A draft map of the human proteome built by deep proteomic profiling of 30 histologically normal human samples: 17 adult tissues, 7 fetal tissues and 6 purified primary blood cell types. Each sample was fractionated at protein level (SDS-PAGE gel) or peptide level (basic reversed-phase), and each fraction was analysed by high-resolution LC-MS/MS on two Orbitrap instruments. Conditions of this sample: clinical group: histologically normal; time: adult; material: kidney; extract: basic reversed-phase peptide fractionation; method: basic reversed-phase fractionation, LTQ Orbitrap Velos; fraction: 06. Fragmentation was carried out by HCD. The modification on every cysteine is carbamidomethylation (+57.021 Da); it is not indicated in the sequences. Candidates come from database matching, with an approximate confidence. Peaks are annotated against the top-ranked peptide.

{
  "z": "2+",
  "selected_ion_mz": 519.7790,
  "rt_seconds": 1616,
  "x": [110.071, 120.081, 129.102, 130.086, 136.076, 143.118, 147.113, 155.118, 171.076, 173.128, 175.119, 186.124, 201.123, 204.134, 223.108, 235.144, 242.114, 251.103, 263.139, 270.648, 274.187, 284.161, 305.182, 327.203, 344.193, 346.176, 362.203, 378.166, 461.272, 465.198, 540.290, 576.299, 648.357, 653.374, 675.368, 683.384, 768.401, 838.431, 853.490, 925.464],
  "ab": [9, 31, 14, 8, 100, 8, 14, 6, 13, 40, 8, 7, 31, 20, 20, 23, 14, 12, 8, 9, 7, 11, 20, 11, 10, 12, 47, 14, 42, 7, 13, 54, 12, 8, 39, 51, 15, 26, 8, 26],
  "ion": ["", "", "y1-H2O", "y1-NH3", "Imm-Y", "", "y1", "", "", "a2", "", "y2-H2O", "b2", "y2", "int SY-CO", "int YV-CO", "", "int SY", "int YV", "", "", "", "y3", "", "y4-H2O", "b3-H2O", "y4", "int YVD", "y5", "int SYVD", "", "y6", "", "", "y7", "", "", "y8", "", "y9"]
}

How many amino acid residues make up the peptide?
Number of residues: 10.

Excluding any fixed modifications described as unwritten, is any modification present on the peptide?
No modification to report.

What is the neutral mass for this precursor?
M = (m/z − 1.00728) × 2 = 1037.543 Da.

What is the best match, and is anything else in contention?
LSYVDVGTGK - 99%